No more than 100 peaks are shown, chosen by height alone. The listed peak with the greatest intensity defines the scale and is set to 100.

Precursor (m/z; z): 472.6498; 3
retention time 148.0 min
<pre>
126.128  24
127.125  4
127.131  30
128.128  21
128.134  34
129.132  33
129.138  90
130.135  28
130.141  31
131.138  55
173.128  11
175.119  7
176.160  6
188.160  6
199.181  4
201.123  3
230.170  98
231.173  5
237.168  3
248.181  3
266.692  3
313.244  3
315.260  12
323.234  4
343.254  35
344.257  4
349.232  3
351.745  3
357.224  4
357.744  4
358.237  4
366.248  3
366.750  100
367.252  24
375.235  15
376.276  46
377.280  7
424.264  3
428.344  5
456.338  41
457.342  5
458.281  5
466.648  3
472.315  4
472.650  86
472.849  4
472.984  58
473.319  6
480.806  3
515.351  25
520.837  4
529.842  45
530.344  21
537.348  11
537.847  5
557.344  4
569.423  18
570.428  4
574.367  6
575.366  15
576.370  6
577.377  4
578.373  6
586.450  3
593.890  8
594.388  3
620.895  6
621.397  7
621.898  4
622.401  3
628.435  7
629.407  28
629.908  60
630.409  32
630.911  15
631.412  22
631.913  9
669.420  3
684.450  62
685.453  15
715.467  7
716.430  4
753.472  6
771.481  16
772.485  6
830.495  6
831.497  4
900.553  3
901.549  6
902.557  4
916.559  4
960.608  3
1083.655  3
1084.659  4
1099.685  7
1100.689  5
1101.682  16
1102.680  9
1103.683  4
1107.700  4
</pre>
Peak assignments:
mz,ion
126.128,reporter ion
127.125,reporter ion
127.131,reporter ion
128.128,reporter ion
128.134,reporter ion
129.132,reporter ion
129.138,reporter ion
130.135,reporter ion
130.141,reporter ion
131.138,reporter ion
173.128,internal SL-CO
201.123,internal SL
230.170,whole tag
231.173,whole tag M+1
266.692,y2(2+)
315.260,a1
323.234,y3(2+)
343.254,b1
344.257,b1 M+1
357.224,internal SLR
357.744,y4-H2O(2+)
358.237,y4-NH3(2+)
366.750,y4(2+)
367.252,y4(2+) M+1
376.276,y1
377.280,y1 M+1
424.264,y5(2+)
428.344,a2
456.338,b2
457.342,b2 M+1
466.648,prec-H2O(3+)
472.650,prec(3+)
472.984,prec(3+) M+1
473.319,prec(3+) M+2
480.806,y6(2+)
515.351,y2-NH3
520.837,b7(2+)
537.348,y7(2+)
537.847,y7(2+) M+1
569.423,b3
570.428,b3 M+1
628.435,y3-NH3
684.450,b4
685.453,b4 M+1
715.467,y4-NH3
753.472,b5-H2O
771.481,b5
772.485,b5 M+1
830.495,y5-NH3
831.497,y5-NH3 M+1
960.608,y6
Possible identities:
1) [TMT6plex]-LLLDSLRK[TMT6plex] [99%]
Elemental formula: C59[13C]8H120N14[15N]2O16 | Calculated mass: 1414.9277 Da | Mass error: -0.1 ppm | Intensity explained: 71% | Backbone bonds with an ion: 7 of 7 | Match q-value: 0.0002 | Source protein: Alpha-1,6-mannosyl-glycoprotein 2-beta-N-acetylglucosaminyltransferase (MGAT2, Q10469) | Residues: 133-140 | Organism: Homo sapiens | Measured neutral mass: 1414.928 Da | Order not shown by the fragments: none

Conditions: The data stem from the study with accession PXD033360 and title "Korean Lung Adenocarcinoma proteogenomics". Species sampled: Homo sapiens. The sample: material: lung tissue; clinical group: never-smoker lung adenocarcinoma without EGFR or ALK alteration; extract: tryptic peptides, high-pH reversed-phase fraction, global proteome; fraction: 10. Enzyme used for proteolysis: trypsin. Measured on Q Exactive (HCD).